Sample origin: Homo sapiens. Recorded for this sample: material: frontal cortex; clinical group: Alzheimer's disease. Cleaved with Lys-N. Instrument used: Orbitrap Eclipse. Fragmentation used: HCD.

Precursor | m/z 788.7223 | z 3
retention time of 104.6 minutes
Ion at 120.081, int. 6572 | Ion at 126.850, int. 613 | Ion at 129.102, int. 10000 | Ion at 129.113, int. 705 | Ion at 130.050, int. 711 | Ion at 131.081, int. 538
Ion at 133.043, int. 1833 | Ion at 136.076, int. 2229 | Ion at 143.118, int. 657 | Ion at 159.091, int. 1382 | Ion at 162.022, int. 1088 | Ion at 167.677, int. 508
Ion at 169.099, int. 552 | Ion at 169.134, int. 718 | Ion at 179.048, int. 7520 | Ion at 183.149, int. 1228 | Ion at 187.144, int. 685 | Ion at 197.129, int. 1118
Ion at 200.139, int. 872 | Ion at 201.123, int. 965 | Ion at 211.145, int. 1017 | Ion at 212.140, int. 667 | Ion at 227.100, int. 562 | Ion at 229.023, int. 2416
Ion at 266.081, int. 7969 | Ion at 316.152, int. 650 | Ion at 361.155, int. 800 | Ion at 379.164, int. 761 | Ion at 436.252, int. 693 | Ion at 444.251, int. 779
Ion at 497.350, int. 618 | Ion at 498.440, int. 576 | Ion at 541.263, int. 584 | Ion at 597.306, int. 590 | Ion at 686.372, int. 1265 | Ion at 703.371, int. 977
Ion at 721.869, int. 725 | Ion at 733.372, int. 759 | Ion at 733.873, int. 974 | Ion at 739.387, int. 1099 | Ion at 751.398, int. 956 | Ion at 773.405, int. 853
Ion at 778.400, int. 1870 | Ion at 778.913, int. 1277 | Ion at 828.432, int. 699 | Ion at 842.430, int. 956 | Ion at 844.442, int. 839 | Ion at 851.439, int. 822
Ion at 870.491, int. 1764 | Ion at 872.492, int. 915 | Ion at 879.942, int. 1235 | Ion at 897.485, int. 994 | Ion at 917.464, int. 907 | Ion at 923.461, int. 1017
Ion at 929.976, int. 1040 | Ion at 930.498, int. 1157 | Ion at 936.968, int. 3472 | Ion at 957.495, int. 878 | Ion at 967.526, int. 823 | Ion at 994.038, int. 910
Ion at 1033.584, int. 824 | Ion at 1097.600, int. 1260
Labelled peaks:
* 120.081 = immonium F
* 133.043 = immonium C(cam)
* 136.076 = immonium Y
* 179.048 = y1
* 200.139 = int(KA)
* 201.123 = int(SI)
* 266.081 = y2
* 316.152 = int(SID)
* 361.155 = y3-H2O
* 379.164 = y3
* 444.251 = b4
* 541.263 = b5-NH3
* 686.372 = b6
* 733.372 = b13-H2O²⁺
* 733.873 = b13-NH3²⁺
* 842.430 = b15-H2O²⁺
* 851.439 = b15²⁺
* 870.491 = b8
* 879.942 = b16²⁺
* 936.968 = b17²⁺
* 1033.584 = b9
What it could be:
#1 KSIDNKALYDTFSAFGNILSC[+57.0215] | 0.99
Mods: carbamidomethylation on C21; Backbone bonds with an ion: 10 of 20; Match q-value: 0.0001; Measured neutral mass: 2363.145 Da; Order not fixed by the main ion series: K1-D4, N5-K6, A7-L8, D10-F15